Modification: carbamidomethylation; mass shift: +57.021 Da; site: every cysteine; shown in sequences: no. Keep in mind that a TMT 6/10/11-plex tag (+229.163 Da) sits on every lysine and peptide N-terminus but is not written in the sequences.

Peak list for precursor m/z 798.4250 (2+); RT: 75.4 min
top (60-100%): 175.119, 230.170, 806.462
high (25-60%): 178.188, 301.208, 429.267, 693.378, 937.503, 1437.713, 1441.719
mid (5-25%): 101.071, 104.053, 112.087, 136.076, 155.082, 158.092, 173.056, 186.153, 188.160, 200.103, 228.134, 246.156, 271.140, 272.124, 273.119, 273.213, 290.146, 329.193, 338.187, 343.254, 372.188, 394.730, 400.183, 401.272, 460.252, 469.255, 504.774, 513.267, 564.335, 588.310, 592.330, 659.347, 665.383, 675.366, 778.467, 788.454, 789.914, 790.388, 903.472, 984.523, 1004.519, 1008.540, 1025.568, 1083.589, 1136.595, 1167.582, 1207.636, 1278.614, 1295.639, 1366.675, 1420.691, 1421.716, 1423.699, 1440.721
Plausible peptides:
#1 AQYTLMAQAVDR	high, 99%
Modified residues: only the fixed ones
Intensity explained: 67%
Bond coverage: 11 of 11
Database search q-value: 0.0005
Protein match: Cadherin-11 (CDH11, P55287)
Location: 122-133
Neutral mass: 1594.835 Da
What each peak is: 101.071 imm Q, 104.053 imm M, 112.087 imm R-NH3, 136.076 imm Y, 158.092 y1-NH3, 175.119 y1, 200.103 int AQ, 230.170 tag ion, 271.140 int AQA, 273.119 y2-NH3, 273.213 a1, 290.146 y2, 301.208 b1, 372.188 y3-NH3, 401.272 a2, 429.267 b2, 460.252 y4, 564.335 a3, 588.310 y5, 592.330 b3, 659.347 y6, 665.383 a4, 675.366 b4-H2O, 693.378 b4, 778.467 a5, 788.454 b5-H2O, 789.914 p-NH3²⁺, 790.388 y7, 806.462 b5, 903.472 y8, 937.503 b6, 1004.519 y9, 1008.540 b7, 1136.595 b8, 1167.582 y10, 1207.636 b9, 1278.614 y11-NH3, 1295.639 y11

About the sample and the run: The sample was sourced from Homo sapiens. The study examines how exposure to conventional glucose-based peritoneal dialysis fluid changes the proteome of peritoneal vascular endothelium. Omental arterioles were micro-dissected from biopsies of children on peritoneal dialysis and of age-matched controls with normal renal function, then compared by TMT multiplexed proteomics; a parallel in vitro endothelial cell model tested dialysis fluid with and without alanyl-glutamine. The digest was prepared with trypsin. Instrument: Q Exactive; fragmentation: HCD.